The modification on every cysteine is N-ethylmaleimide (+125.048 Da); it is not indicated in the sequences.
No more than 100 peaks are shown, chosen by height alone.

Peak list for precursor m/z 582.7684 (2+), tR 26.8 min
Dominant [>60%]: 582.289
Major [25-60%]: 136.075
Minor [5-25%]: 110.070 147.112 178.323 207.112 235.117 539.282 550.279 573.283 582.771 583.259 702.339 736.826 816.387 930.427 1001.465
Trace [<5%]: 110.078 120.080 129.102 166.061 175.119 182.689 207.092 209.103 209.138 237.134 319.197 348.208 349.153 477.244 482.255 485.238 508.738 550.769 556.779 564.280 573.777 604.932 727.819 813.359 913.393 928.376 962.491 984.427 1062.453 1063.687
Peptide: YANNYGYTAK
Estimated probability: 0.99
Lower-ranked matches: nothing close
Mods: none
Chemical formula: C53H73N13O17
Cleavages seen: 8 of 9
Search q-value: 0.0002
Peptide ends: one end was not made by the enzyme
Assigned peaks: 129.102 [y1-H2O], 136.075 [Imm-Y], 147.112 [y1], 207.112 [a2], 319.197 [y3], 349.153 [b3], 482.255 [y4], 539.282 [y5], 582.771 [parent^2], 702.339 [y6], 816.387 [y7], 913.393 [y8-NH3], 930.427 [y8], 984.427 [y9-NH3], 1001.465 [y9]

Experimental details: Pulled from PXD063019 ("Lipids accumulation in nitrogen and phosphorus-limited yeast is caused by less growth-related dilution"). Species in the dataset: Yarrowia lipolytica and Rhodotorula toruloides. The protease here was trypsin. Fragmentation used: HCD.